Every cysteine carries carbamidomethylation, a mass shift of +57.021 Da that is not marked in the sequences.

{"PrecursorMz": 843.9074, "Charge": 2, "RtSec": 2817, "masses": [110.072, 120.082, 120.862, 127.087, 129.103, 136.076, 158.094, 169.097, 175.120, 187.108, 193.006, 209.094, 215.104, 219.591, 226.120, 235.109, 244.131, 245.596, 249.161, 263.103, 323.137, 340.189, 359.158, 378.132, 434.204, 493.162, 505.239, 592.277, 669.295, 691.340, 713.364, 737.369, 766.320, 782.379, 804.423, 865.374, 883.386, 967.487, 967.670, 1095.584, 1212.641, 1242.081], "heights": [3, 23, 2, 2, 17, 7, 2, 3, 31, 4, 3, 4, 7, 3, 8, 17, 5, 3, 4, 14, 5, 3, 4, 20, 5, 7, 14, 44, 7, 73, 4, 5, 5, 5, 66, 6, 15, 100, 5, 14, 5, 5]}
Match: VDFDDKYIVSASGDR (almost certain)
PTMs: none; Formula: C73H111N19O27; Precursor error: +6.3 ppm
Identified fragments: 120.082 (F immonium), 136.076 (Y immonium), 158.094 (y1-NH3), 175.120 (y1), 187.108 (a2), 215.104 (b2), 235.109 (int(DF-CO)), 244.131 (int(DK)), 263.103 (int(DF)), 359.158 (int(DDK)), 378.132 (int(DFD)), 434.204 (y4), 493.162 (int(DFDD)), 505.239 (y5), 592.277 (y6), 691.340 (y7), 804.423 (y8), 865.374 (b7-H2O), 883.386 (b7), 967.487 (y9), 1095.584 (y10)

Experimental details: The sample was sourced from Homo sapiens. MS2 fragmentation method: HCD.